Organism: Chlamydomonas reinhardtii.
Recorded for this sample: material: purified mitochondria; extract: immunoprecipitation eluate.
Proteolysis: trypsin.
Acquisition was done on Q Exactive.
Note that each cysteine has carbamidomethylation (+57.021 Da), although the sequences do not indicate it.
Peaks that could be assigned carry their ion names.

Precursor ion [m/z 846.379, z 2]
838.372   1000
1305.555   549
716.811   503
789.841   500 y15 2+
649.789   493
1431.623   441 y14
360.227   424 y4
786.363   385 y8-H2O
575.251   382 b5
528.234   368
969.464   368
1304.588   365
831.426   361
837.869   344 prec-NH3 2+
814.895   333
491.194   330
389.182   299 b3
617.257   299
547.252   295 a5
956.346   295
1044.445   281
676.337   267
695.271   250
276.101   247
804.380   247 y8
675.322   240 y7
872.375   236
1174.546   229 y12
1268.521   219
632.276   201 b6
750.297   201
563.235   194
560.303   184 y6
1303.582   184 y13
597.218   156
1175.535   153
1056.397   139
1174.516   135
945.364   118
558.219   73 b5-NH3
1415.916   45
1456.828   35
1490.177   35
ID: LM[Oxidation]QEGGQQEDEAAAAK
Estimated confidence: confident, 99%
PTMs: oxidation on M2 | Molecular formula: C67H110N20O29S | Theoretical neutral mass: 1690.7468 Da | Share of listed intensity explained: 36% | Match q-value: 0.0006 | Protein match: Glyoxysomal processing protease, glyoxysomal (CHLRE_12g548200v5, A0A2K3D6D8) | Residues: 1062-1077 | Organism: Chlamydomonas reinhardtii | Residues whose order the peaks leave open: E11-A12, A13-K16